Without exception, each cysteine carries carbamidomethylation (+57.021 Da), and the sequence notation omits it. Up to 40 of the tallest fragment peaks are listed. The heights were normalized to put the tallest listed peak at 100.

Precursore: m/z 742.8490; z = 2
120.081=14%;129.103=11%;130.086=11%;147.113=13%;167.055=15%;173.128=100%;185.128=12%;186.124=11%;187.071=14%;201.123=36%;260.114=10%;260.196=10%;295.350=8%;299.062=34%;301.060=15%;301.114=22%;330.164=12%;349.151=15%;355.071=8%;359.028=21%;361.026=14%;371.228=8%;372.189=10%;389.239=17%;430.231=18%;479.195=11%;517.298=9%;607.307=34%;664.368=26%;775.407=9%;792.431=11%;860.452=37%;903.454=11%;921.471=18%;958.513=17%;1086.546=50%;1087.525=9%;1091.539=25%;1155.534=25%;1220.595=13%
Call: SLESM(ox)EQFQELK
How sure: confident, 99%
Share of listed intensity explained: 48%; Cleavages seen: 9 of 11; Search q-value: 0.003; Precursor neutral mass: 1483.683 Da; Order not shown by the fragments: S1-L2, S4-M5
Marked peaks:
120.081,immonium F
129.103,y1-H2O
130.086,y1-NH3
147.113,y1
173.128,a2
201.123,b2
260.196,y2
330.164,b3
371.228,y3-H2O
389.239,y3
517.298,y4
664.368,y5
775.407,y6-NH3
792.431,y6
903.454,y7-H2O
921.471,y7
1091.539,y9-CH4SO
1155.534,y9

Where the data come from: Peptides were generated by digestion with trypsin. These are HCD spectra acquired on Q Exactive HF.